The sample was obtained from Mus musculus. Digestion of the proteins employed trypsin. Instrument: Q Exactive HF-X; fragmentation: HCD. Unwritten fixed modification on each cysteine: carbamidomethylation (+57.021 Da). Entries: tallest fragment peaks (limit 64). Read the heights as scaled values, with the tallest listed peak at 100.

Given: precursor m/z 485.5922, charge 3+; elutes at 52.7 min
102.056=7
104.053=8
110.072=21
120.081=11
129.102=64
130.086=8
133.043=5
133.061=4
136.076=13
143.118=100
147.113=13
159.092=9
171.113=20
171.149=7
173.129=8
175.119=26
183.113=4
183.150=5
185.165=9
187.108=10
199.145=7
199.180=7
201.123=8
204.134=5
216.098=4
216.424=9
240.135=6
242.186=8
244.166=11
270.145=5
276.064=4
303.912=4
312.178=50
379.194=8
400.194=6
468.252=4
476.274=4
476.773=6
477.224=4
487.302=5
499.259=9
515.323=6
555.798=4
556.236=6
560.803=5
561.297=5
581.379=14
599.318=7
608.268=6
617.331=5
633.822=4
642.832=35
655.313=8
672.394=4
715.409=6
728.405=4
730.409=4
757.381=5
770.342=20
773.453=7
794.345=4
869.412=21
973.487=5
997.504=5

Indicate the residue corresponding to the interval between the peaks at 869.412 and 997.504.
It works out to 128.092, which fits lysine (K) (residue mass 128.095).

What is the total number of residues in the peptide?
Number of residues: 13.

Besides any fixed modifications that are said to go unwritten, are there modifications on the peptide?
No.

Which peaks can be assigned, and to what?
y1 (175.119), y2 (312.178), y5 (655.313), y6 (770.342), y7 (869.412), y8 (997.504), y8++ (499.259), y9++ (555.798), y10++ (599.318), y11++ (642.832), b2 (171.113), y11-H2O++ (633.822), b3-H2O (240.135), a2 (143.118), IS-CO internal (173.129), IS-H2O internal (183.113), IS internal (201.123), LK internal (242.186), imm(E) (102.056), imm(H) (110.072)

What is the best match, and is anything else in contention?
1) GISSLKVDVEDHR	99%

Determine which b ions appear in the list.
b2.